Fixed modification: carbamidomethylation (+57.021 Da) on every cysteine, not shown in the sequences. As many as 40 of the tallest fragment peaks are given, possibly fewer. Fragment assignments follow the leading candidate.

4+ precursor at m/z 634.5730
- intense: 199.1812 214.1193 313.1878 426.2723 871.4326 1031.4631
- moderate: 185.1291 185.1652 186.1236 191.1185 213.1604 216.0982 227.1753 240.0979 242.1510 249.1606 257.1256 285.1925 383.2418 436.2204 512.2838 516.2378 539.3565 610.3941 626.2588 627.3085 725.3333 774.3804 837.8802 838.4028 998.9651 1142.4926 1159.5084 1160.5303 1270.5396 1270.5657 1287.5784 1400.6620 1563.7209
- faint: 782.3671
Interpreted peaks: [(383.2418, "y3 +HVK"), (512.2838, "y4 +E"), (627.3085, "y5 +D"), (774.3804, "y6 +F"), (871.4326, "y7 +P"), (436.2204, "y7²⁺"), (1031.4631, "y8 +C"), (516.2378, "y8²⁺"), (1287.5784, "y10 +QQ"), (1400.6620, "y11 +L"), (1563.7209, "y12 +Y"), (782.3671, "y12²⁺"), (998.9651, "y16²⁺"), (214.1193, "b2 +[+43.0058]-GL"), (313.1878, "b3 +V"), (426.2723, "b4 +L"), (539.3565, "b5 +I"), (610.3941, "b6 +A"), (1142.4926, "y9-NH3"), (837.8802, "y13-NH3²⁺"), (186.1236, "a2"), (285.1925, "a3"), (185.1291, "IA internal"), (185.1652, "LV-CO internal"), (199.1812, "LI-CO internal"), (213.1604, "LV internal"), (216.0982, "SQ internal"), (227.1753, "LI internal"), (242.1510, "LQ internal"), (257.1256, "QQ internal"), (626.2588, "PFDEH internal")]
Ranking:
  [+43.0058]-GLVLIAFSQYLQQCPFDEHVK, 90%
Chemical formula: C116H175N29O33S; Theoretical neutral mass: 2534.2628 Da; Precursor error: +0.0 ppm; Bond coverage: 14 of 20; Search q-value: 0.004; Species: Bos taurus; Measured neutral mass: 2534.263 Da; Residues whose order the peaks leave open: G1-L2, F7-Q9, H19-K21

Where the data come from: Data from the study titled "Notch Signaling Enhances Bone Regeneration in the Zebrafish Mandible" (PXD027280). Biological source: Danio rerio. The sample: material: regenerating mandible tissue. Protein digestion was performed with trypsin. The data come from Q Exactive HF. Processing: isotope clusters collapsed and converted to charge 1; other peaks left as measured.